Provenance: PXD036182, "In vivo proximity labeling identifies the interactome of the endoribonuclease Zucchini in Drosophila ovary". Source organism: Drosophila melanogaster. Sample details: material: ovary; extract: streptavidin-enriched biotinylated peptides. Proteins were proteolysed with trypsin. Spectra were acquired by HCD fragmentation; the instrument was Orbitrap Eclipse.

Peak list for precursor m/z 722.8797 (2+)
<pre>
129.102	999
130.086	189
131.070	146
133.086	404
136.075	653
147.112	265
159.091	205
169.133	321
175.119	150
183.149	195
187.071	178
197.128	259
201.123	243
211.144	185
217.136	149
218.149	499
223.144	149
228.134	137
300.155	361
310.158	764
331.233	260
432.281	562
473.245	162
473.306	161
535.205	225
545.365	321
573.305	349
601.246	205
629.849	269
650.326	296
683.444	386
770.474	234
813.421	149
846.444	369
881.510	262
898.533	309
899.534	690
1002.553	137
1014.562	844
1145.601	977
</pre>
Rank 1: ADIMDK[Biotin]LTIAK (confidence 90%)
Chemical formula: C63H109N15O19S2
Mass error: -1.2 ppm
Bond coverage: 9 of 10
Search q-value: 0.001
Source protein: Dual E2 ubiquitin-conjugating enzyme/E3 ubiquitin-protein ligase BIRC6 (Bruce, A0A0B4KG50)
Protein positions: 1725-1735
Protein's organism: Drosophila melanogaster
Ion assignments:
129.102 → y1-H2O
130.086 → y1-NH3
147.112 → y1
187.071 → b2
201.123 → y2-NH3
218.149 → y2
300.155 → b3
331.233 → y3
432.281 → y4
545.365 → y5
573.305 → y8++
601.246 → MDK[Biotin] internal
629.849 → y9++
899.534 → y6
1014.562 → y7
1145.601 → y8